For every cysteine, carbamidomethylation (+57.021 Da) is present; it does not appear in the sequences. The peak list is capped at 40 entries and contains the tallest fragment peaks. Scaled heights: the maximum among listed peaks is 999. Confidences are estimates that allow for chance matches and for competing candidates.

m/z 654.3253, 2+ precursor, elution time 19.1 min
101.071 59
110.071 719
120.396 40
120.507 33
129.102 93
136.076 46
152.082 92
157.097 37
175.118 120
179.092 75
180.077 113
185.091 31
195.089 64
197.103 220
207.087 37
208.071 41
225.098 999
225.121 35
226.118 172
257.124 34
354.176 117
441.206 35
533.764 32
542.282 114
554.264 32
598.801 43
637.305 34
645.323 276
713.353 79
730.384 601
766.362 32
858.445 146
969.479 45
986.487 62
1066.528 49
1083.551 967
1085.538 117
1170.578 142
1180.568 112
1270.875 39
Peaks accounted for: 175.118 is y1; 730.384 is y7; 858.445 is y8; 986.487 is y9; 1083.551 is y10; 542.282 is y10 2+; 1170.578 is y11; 225.098 is b2; 713.353 is y7-NH3; 969.479 is y9-NH3; 1066.528 is y10-NH3; 533.764 is y10-NH3 2+; 207.087 is b2-H2O; 197.103 is a2; 645.323 is parent-H2O 2+; 157.097 is internal SP-CO; 185.091 is internal SP; 226.118 is internal PQ; 257.124 is internal QQ; 354.176 is internal PQQ; 441.206 is internal SPQQ; 101.071 is immonium Q; 110.071 is immonium H
Matches:
1. HSPQQPSNGSLR, probability 0.99
PTMs: none; Elemental formula: C53H86N20O19; Calculated monoisotopic mass: 1306.6378 Da; Precursor mass error: -1.3 ppm; Intensity explained: 83%; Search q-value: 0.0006; From protein: Tight junction protein 1 (TJP1, Q07157); Position in protein: 328-339; Measured neutral mass: 1306.636 Da

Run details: The sample originates from Homo sapiens. Sample conditions: strain: VCaP; material: prostate cancer cell line. The protease used was trypsin. The peptide ions were fragmented by HCD; the mass spectrometer was Q Exactive Plus.